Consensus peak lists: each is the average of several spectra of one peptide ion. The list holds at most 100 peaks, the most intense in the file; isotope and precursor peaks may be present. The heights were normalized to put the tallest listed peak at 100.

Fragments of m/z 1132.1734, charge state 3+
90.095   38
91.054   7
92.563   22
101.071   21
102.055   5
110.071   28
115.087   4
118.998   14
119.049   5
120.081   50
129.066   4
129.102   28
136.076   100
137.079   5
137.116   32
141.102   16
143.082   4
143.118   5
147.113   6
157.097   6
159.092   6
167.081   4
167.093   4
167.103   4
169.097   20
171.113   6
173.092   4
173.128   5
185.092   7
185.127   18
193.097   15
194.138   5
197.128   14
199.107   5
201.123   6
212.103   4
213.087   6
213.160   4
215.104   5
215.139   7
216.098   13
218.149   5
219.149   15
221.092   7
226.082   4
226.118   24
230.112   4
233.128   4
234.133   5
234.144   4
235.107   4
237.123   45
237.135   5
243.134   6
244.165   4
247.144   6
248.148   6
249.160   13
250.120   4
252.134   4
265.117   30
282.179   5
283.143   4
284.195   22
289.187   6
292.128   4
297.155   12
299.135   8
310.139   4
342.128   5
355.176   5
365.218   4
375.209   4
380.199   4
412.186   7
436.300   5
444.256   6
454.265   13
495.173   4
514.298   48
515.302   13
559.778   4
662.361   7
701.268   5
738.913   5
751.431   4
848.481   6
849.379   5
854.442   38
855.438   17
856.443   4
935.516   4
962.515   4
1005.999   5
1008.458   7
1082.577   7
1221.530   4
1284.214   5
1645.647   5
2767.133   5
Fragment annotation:
147.113: y1 +K
218.149: y2 +A
289.187: y3 +A
514.298: y5 +PQ
1008.458: y9
265.117: b2 +TY
412.186: b3 +F
129.102: y1-18
201.123: y2-17
237.123: a2
284.195: VAL internal
297.155: PQA internal
495.173: YDTD internal
101.071: imm. Q
102.055: imm. E
110.071: imm. H
120.081: imm. F
136.076: imm. Y
137.079: imm. Y iso1
515.302: y5 iso1
Plausible peptides:
1) TYFVALDDTGHVIN[+0.9840]SGYQTCAEYDTDPQAAK (high, 90%)
Modified residues: deamidation on N14
Calculated mass: 3393.4983 Da
Intensity explained: 41%
Bond coverage: 7 of 30
Species: Escherichia coli
Residues the ladder does not order: T1-Y2, V4-E22, Y23-D26, P27-Q28

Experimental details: The sample was sourced from Escherichia coli. Fragmentation by HCD.